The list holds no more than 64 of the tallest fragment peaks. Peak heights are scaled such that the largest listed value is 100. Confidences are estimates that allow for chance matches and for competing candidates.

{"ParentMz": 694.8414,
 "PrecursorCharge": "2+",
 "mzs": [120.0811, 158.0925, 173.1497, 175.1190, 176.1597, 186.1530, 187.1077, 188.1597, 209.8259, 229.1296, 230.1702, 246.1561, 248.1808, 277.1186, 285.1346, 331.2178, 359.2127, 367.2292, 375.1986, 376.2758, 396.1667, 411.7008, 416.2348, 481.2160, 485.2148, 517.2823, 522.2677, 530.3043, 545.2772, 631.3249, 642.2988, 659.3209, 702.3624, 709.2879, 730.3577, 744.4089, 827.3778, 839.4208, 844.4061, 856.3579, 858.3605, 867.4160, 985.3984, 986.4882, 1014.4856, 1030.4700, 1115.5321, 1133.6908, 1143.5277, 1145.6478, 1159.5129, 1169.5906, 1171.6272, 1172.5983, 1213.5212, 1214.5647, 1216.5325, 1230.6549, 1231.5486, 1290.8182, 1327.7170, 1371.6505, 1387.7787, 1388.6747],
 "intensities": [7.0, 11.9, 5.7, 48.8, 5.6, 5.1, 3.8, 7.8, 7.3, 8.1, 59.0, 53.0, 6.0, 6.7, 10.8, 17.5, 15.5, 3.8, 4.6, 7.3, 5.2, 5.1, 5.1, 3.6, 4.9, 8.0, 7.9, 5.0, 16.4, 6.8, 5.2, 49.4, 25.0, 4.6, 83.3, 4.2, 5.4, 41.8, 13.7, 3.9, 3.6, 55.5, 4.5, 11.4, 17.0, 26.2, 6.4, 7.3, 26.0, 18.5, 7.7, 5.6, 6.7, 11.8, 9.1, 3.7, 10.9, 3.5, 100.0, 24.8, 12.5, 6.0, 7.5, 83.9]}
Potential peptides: {"[TMT6plex]-EGENAHFEAR": "99%"}
Monoisotopic mass: 1387.6683 Da
Precursor error: -0.1 ppm
Share of listed intensity explained: 70%
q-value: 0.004
Observed mass: 1387.668 Da
Interpreted peaks: 120.0811 (imm F); 158.0925 (y1-NH3); 175.1190 (y1); 229.1296 (y2-NH3); 230.1702 (whole tag); 246.1561 (y2); 277.1186 (FE internal); 285.1346 (HF internal); 331.2178 (a1); 359.2127 (b1); 375.1986 (y3); 416.2348 (b2); 485.2148 (AHFE internal); 517.2823 (a3); 522.2677 (y4); 545.2772 (b3); 631.3249 (a4); 642.2988 (b4-NH3); 659.3209 (b4); 702.3624 (a5); 730.3577 (b5); 827.3778 (y7-NH3); 839.4208 (a6); 844.4061 (y7); 867.4160 (b6); 986.4882 (a7); 1014.4856 (b7); 1030.4700 (y9); 1115.5321 (a8); 1143.5277 (b8); 1214.5647 (b9); 1388.6747 (precursor)

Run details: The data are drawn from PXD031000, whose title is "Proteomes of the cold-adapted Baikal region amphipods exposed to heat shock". Experimental condition: organism: Eulimnogammarus verrucosus; material: whole body; mixed conditions: heat shock (24.6 °C, 24 h), control 6 °C before and after exposition, pooled reference. Peptides were generated by digestion with trypsin. Acquired on Q Exactive. Processing: isotope clusters collapsed and converted to charge 1; other peaks left as measured.